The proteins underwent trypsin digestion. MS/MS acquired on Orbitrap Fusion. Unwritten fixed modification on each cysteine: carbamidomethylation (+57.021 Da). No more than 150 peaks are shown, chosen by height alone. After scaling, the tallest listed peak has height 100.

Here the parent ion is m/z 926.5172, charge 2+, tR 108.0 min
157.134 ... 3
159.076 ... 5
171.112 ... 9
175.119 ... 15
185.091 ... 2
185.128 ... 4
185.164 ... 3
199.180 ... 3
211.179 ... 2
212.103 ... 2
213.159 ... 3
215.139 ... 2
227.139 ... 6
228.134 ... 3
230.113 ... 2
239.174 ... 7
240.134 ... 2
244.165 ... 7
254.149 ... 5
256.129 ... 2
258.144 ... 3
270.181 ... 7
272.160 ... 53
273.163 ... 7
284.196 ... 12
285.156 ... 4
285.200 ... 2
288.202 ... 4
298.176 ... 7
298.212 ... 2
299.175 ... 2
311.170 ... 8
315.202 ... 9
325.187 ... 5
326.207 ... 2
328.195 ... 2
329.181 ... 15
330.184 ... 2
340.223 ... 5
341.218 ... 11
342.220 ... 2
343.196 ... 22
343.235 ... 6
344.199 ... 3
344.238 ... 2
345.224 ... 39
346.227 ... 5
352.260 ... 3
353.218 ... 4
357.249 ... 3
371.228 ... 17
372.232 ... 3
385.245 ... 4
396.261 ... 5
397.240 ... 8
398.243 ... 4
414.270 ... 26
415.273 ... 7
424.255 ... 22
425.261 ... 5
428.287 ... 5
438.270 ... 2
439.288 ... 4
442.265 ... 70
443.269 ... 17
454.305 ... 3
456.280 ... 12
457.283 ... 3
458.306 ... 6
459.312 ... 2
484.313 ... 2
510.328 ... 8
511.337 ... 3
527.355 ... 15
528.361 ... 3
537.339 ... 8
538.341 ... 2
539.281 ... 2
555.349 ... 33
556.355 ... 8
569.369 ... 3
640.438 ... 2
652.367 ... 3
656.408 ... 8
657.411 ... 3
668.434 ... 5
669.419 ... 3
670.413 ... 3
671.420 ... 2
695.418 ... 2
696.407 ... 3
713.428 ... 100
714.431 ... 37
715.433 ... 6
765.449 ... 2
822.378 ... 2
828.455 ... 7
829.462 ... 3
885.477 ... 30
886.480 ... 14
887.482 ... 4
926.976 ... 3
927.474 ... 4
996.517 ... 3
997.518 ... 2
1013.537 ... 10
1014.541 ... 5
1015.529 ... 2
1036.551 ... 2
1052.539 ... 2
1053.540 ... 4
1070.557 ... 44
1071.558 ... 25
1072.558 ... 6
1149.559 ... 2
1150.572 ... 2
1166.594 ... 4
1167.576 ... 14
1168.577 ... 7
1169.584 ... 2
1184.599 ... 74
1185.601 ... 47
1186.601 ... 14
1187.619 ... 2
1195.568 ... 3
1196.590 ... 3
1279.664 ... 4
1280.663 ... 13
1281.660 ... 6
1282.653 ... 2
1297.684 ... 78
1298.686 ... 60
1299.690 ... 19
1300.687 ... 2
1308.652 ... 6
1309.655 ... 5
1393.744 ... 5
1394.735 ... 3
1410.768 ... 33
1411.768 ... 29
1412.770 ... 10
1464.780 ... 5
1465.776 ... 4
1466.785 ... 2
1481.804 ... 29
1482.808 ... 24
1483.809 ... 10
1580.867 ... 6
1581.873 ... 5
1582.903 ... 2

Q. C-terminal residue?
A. It is arginine (R).

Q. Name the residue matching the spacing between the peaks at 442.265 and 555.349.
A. The residue mass of leucine or isoleucine (L/I) is 113.084, which matches the gap of 113.084.

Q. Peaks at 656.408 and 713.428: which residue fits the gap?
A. Peak-to-peak difference 57.020; matches glycine (G), residue mass 57.021.

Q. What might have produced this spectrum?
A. TGIVAIINGQGDGPTIGLR 99%

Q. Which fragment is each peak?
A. internal-AI-CO (157.134) | b(2) (159.076) | internal-GI (171.112) | y(1) (175.119) | internal-AI (185.128) | internal-IV-CO (185.164) | internal-IV (213.159) | internal-TI (215.139) | internal-IN (228.134) | a(3) (244.165) | b(3)-H2O (254.149) | internal-GPT (256.129) | internal-GIV (270.181) | b(3) (272.160) | b(3) M+1 (273.163) | internal-IVA (284.196) | internal-ING (285.156) | internal-IVA M+1 (285.200) | y(2) (288.202) | internal-AII (298.212) | y(3)-NH3 (328.195) | internal-IIN (341.218) | internal-IIN M+1 (342.220) | a(4) (343.235) | a(4) M+1 (344.238) | y(3) (345.224) | y(3) M+1 (346.227) | b(4)-H2O (353.218) | b(4) (371.228) | b(4) M+1 (372.232) | internal-TIGL (385.245) | a(5) (414.270) | a(5) M+1 (415.273) | b(5)-H2O (424.255) | b(5)-H2O M+1 (425.261) | b(5) (442.265) | b(5) M+1 (443.269) | y(4) (458.306) | y(4) M+1 (459.312) | a(6) (527.355) | a(6) M+1 (528.361) | b(6)-H2O (537.339) | b(6)-H2O M+1 (538.341) | b(6) (555.349) | b(6) M+1 (556.355) | a(7) (640.438) | y(6) (656.408) | y(6) M+1 (657.411) | b(7) (668.434) | y(7)-H2O (695.418) | y(7)-NH3 (696.407) | y(7) (713.428) | y(7) M+1 (714.431) | y(7) M+2 (715.433) | b(8)-NH3 (765.449) | y(8) (828.455) | y(8) M+1 (829.462) | y(9) (885.477) | y(9) M+1 (886.480) | y(9) M+2 (887.482) | y(10)-NH3 (996.517) | y(10)-NH3 M+1 (997.518) | y(10) (1013.537) | y(10) M+1 (1014.541) | y(11)-H2O (1052.539) | y(11) (1070.557) | y(11) M+1 (1071.558) | y(11) M+2 (1072.558) | y(12)-H2O (1166.594) | y(12)-NH3 (1167.576) | y(12)-NH3 M+1 (1168.577) | y(12)-NH3 M+2 (1169.584) | y(12) (1184.599) | y(12) M+1 (1185.601) | y(12) M+2 (1186.601) | y(13)-H2O (1279.664) | y(13)-NH3 (1280.663) | y(13)-NH3 M+1 (1281.660) | y(13)-NH3 M+2 (1282.653) | y(13) (1297.684) | y(13) M+1 (1298.686) | y(13) M+2 (1299.690) | y(13) M+3 (1300.687) | y(14)-NH3 (1393.744) | y(14)-NH3 M+1 (1394.735) | y(14) (1410.768) | y(14) M+1 (1411.768) | y(14) M+2 (1412.770) | y(15)-NH3 (1464.780) | y(15)-NH3 M+1 (1465.776) | y(15)-NH3 M+2 (1466.785) | y(15) (1481.804) | y(15) M+1 (1482.808) | y(15) M+2 (1483.809) | y(16) (1580.867) | y(16) M+1 (1581.873)

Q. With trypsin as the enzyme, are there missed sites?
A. None were missed.